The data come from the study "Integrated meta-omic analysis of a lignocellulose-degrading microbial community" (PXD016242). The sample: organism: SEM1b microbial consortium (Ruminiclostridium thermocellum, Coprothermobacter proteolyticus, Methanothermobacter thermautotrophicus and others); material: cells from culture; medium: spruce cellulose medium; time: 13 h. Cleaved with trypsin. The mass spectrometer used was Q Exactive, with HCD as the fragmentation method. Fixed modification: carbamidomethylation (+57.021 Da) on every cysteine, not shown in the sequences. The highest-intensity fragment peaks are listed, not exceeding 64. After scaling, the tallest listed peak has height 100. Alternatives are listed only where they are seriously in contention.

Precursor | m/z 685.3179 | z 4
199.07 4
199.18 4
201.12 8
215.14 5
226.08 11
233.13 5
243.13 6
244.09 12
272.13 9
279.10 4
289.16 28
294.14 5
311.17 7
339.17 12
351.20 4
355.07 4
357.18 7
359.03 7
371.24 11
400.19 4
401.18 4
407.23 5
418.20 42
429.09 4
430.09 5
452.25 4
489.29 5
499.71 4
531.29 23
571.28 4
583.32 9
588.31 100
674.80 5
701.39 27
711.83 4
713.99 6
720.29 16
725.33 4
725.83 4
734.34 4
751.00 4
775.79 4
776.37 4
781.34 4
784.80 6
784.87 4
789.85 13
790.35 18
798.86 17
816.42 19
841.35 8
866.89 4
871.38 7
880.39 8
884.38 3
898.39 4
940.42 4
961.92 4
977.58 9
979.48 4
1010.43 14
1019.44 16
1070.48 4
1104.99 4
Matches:
  ENLLEPYIELNTEYYDLGLENR with a calcium ion in place of two protons (+37.947 Da) (unlocalised) (90%)
Neutral mass: 2737.242 Da
Annotated peaks: 289.16 (y2) | 418.20 (y3) | 531.29 (y4) | 588.31 (y5) | 701.39 (y6) | 351.20 (y6^2) | 816.42 (y7) | 979.48 (y8) | 940.42 (y15^2) | 1070.48 (y17^2) | 244.09 (b2) | 357.18 (b3) | 272.13 (y2-17) | 400.19 (y3-18) | 401.18 (y3-17) | 571.28 (y5-17) | 226.08 (b2-18) | 339.17 (b3-18) | 452.25 (b4-18) | 215.14 (int. LE-28) | 243.13 (int. LE) | 279.10 (int. YD)